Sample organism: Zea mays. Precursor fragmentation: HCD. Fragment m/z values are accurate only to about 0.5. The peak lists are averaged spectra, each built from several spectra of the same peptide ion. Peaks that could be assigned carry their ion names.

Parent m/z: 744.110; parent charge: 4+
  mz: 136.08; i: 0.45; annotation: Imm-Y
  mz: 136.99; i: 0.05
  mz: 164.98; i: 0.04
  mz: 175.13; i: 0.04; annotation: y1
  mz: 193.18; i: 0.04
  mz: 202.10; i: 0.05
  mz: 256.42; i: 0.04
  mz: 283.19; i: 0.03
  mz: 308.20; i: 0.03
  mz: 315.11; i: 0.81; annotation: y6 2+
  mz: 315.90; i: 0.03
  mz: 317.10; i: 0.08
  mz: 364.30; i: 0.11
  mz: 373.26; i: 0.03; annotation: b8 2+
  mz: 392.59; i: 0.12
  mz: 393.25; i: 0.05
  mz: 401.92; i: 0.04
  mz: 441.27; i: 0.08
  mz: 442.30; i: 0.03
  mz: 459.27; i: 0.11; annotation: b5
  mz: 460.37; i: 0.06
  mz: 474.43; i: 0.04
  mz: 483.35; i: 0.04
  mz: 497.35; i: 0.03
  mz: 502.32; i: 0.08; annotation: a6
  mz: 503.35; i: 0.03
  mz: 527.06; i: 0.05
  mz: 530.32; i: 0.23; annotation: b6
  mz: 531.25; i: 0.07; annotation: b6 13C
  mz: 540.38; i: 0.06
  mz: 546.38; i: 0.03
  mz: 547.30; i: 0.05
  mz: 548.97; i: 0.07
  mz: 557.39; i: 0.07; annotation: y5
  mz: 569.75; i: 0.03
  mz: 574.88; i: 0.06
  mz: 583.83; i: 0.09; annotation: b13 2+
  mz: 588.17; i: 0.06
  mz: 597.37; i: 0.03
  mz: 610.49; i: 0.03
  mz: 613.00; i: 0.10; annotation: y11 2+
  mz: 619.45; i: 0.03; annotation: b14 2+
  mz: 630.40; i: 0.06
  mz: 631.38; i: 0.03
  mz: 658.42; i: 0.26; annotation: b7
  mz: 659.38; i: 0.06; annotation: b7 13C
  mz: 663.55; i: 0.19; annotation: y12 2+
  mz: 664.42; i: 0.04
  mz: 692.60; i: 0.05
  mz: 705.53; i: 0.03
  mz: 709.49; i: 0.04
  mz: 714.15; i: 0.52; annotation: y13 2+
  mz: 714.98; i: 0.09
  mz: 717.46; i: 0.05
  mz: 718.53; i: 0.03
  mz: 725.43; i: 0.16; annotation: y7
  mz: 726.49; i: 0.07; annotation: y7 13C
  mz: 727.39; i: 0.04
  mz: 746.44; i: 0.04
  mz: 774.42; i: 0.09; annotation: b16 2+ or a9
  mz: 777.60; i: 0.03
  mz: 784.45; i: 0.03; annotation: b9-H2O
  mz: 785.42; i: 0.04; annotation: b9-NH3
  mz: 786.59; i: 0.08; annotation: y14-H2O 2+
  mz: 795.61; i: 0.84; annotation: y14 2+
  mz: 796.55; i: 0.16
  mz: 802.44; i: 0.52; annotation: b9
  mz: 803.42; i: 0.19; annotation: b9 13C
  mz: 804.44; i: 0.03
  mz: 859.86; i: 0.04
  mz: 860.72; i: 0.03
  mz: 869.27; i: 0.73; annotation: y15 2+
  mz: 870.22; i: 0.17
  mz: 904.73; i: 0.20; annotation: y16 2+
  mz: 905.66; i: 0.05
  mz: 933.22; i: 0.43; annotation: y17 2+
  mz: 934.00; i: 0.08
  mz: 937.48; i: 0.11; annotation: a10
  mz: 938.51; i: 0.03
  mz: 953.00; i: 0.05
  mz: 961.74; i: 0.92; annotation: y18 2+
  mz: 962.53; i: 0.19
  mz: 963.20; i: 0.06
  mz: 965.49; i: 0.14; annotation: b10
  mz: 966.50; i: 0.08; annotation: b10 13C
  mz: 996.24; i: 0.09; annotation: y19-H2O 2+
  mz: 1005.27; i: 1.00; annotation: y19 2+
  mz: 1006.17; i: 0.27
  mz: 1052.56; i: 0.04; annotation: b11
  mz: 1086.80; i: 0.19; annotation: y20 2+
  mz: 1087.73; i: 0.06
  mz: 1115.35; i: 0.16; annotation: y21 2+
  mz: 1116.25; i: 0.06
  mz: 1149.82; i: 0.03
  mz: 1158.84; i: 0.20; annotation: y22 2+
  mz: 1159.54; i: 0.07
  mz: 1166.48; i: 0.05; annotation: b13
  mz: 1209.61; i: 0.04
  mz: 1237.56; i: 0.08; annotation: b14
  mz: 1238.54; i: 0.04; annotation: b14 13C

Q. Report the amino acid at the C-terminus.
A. Arginine, i.e. R.

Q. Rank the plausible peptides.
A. RGGSTAQSGYSGGAFYTTQSQRPAPPSTR, probability 0.99